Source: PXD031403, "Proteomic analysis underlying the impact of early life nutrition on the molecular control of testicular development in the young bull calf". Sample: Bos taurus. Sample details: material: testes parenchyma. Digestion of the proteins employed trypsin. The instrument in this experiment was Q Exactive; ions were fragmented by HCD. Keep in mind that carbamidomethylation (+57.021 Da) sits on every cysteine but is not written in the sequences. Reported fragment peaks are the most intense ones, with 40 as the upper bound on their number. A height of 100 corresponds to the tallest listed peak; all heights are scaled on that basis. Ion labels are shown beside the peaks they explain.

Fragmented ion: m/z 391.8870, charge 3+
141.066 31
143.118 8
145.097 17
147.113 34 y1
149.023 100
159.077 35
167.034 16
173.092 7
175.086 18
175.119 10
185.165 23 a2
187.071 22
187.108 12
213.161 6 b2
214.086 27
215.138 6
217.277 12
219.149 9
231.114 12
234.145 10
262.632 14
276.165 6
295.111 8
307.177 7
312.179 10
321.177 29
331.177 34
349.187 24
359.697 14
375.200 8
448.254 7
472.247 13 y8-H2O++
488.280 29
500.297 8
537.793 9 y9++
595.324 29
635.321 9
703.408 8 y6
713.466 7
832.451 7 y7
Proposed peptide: VLEESELARK (confidence 90%)
Monoisotopic mass: 1172.6401 Da
Error: -0.8 ppm
Explained intensity: 14%
Bonds covered: 5 of 9
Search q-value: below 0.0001
Neutral mass: 1172.639 Da